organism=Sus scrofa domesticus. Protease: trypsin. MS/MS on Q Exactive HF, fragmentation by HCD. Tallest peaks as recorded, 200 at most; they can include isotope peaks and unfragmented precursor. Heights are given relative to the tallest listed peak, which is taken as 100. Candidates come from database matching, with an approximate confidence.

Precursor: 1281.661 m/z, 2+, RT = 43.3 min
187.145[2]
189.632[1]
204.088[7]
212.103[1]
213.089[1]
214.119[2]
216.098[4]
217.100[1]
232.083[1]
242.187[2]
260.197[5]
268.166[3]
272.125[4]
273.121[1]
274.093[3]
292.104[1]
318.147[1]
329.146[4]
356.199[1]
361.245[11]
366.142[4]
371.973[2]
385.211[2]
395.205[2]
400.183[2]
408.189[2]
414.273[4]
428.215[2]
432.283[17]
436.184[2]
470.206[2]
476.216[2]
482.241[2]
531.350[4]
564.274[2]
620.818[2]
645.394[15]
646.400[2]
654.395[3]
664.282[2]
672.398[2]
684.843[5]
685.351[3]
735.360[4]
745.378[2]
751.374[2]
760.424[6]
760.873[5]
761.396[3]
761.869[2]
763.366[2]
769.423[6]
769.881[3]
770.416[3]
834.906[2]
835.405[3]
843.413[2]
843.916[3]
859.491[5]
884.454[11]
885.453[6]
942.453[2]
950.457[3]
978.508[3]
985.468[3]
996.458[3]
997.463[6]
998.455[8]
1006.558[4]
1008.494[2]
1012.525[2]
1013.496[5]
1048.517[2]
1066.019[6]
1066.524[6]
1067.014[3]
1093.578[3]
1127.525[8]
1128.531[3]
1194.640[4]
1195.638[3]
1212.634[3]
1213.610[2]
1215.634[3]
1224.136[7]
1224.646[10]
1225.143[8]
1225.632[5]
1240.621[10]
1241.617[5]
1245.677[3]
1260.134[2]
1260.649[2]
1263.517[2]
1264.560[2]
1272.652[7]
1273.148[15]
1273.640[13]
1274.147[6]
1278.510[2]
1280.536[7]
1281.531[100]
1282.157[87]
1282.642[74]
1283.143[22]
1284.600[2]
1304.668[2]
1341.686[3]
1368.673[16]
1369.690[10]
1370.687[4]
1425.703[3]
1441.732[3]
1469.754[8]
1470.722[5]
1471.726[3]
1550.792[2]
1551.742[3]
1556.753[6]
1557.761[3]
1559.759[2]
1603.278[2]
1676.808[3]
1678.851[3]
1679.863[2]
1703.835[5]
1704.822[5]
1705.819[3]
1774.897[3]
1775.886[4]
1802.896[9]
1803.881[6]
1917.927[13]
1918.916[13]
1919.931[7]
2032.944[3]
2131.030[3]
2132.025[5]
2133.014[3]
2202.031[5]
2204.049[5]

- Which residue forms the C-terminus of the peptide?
  Lysine, symbol K.

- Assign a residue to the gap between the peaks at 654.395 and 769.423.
  The distance between the peaks is 115.028, which fits the residue mass of aspartate (D), 115.027.

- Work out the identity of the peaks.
  internal-NV: 214.119
y2-H2O: 242.187
y2: 260.197
b3: 272.125
internal-VDN: 329.146
y3: 361.245
b4: 385.211
internal-DNVA: 400.183
y4-H2O: 414.273
internal-VDNV: 428.215
y4: 432.283
internal-FVDN: 476.216
y5: 531.350
b11++: 620.818
y6: 645.394
y6 13C: 646.400
b6: 654.395
b12++: 684.843
b12++ 13C: 685.351
b13++: 735.360
y7: 760.424
b7: 769.423
b14-H2O++: 769.881
b15-H2O++: 843.413
b15-NH3++: 843.916
y8: 859.491
b8: 884.454
b8 13C: 885.453
b17-H2O++: 950.457
b9-NH3: 996.458
y9: 1006.558
b9: 1013.496
b19++: 1066.019
b19++ 13C: 1066.524
y10: 1093.578
b10: 1127.525
b10 13C: 1128.531
y11: 1194.640
y11 13C: 1195.638
y22-NH3++: 1215.634
y22++: 1224.136
y22++ 13C: 1224.646
y22++ 13C2: 1225.143
b11: 1240.621
b11 13C: 1241.617
precursor-H2O++: 1272.652
precursor-NH3++: 1273.148
precursor-NH3++ 13C: 1273.640
precursor-NH3++ 13C2: 1274.147
y12-H2O: 1304.668
b12: 1368.673
b14: 1556.753
b14 13C: 1557.761
y15: 1678.851
y15 13C: 1679.863
b15: 1703.835
a16: 1774.897
y16-H2O: 1775.886
b16: 1802.896
b17: 1917.927
b17 13C: 1918.916
b17 13C2: 1919.931
b19: 2131.030
b19 13C: 2132.025
b19 13C2: 2133.014

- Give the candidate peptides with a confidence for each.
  {"DGVLLRDDENLQTSFVDNVATLK": "99%"}